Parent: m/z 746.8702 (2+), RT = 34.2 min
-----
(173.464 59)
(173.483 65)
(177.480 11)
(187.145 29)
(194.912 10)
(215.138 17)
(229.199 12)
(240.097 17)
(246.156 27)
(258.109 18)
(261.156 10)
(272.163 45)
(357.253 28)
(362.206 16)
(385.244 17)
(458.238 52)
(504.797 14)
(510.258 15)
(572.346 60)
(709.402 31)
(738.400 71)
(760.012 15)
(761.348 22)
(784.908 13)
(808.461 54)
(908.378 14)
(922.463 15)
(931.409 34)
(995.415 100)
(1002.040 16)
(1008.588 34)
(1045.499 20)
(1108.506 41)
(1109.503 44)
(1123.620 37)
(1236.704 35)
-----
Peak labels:
- y2, 246.156
- y4, 458.238
- y7, 761.348
- y8, 908.378
- y9, 995.415
- y10, 1108.506
- b2, 215.138
- b3, 272.163
- b4, 385.244
- y9-CH4SO, 931.409
- a2, 187.145
- a4, 357.253
- y10+i, 1109.503
What it could be:
1. TLGIISM[Oxidation]STDPDAR - near certain, 99%
Modified residues: oxidation on M7; Chemical formula: C61H105N17O24S; Precursor error: +1.3 ppm; Intensity explained: 42%; Backbone bonds with an ion: 8 of 13; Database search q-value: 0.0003; From protein: Ornithine aminotransferase (car2, B6JVS7); Location: 151-164; Protein's organism: Schizosaccharomyces japonicus; Order taken from the database: T1-L2, S8-D10, P11-D12, A13-R14

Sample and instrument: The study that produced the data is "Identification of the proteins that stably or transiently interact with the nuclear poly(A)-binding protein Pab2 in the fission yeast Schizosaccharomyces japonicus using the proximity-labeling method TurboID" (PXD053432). The material is from Schizosaccharomyces japonicus. The sample was digested using trypsin. Fragmentation by HCD; spectra measured on Orbitrap Fusion.